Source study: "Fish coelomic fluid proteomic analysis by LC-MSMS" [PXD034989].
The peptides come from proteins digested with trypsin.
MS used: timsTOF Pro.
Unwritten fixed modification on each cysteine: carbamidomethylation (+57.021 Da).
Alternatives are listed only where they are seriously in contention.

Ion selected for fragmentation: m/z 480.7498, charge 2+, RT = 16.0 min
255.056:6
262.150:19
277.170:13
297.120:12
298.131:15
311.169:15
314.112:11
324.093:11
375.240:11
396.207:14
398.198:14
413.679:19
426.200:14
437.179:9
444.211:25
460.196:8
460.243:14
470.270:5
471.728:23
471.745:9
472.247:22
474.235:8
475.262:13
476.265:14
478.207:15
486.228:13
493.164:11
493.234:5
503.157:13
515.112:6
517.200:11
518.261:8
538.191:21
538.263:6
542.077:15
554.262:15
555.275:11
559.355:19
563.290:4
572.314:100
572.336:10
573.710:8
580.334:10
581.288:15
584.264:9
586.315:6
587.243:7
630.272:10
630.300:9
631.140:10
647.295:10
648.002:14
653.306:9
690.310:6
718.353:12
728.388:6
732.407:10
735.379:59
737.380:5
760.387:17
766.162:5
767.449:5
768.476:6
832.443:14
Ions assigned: 572.314 y5; 735.379 y6; 262.150 y2; 311.169 internal PNV; 475.262 y4; 486.228 b4; 718.353 y6-NH3; 471.745 parent-H2O++; 474.235 internal YPNV
Top hit: QPYPNVSR
Confidence: almost certain
Mods: none | Molecular formula: C42H65N13O13 | Error: +2.7 ppm | Backbone bonds with an ion: 4 of 7 | Order not shown by the fragments: Q1-P2, N5-V6, S7-R8